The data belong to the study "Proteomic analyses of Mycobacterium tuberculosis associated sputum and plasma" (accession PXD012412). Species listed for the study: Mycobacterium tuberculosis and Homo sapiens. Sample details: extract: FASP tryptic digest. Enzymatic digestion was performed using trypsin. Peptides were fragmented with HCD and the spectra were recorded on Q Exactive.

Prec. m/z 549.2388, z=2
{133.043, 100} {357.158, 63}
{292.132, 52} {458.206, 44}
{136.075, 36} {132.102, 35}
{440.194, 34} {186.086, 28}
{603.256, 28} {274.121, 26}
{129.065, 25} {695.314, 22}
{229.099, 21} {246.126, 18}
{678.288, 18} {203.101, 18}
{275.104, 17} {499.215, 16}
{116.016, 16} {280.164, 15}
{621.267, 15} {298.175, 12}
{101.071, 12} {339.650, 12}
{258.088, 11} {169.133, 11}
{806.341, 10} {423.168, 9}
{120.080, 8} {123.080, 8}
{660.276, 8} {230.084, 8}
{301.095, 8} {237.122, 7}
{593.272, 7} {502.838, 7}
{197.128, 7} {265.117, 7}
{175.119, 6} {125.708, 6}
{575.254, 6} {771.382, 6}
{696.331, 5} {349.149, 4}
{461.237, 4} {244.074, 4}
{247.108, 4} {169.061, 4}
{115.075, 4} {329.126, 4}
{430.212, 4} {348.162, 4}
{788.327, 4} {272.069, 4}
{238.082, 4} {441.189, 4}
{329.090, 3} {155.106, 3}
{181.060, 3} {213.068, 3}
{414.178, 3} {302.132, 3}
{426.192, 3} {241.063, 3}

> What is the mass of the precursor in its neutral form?
The expression (m/z − 1.00728) × 2 evaluates to 1096.463 Da.

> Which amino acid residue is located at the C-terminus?
Residue: leucine or isoleucine (L/I).

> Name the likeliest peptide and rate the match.
1. C[Carbamidomethyl]PVTYGQC[Carbamidomethyl]L	secure

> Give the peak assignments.
y1 at 132.10; y2 at 292.13; b2 at 258.09; b3 at 357.16; b4 at 458.21; b5 at 621.27; b6 at 678.29; b7 at 806.34; y2-H2O at 274.12; b4-H2O at 440.19; b5-H2O at 603.26; b6-H2O at 660.28; a1 at 133.04; a4 at 430.21; a5 at 593.27; internal PV-CO at 169.13; internal GQ at 186.09; internal PV at 197.13; internal TY-CO at 237.12; internal TY-H2O at 247.11; internal TY at 265.12; internal PVT-H2O at 280.16; internal PVT at 298.18; internal YGQ at 349.15; internal PVTY at 461.24; imm. Q at 101.07; imm. Y at 136.08

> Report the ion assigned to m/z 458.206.
m/z 458.206 corresponds to b4, i.e. the first 4 residues (CPVT), charge 1+.

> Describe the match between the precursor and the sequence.
The calculated m/z equals 549.2414; accordingly, the error equals -4.6 ppm.

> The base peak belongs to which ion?
The peak at m/z 133.043 comes from a1, that is, the first residue (C), charge 1+, minus CO.

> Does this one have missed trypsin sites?
Zero missed sites.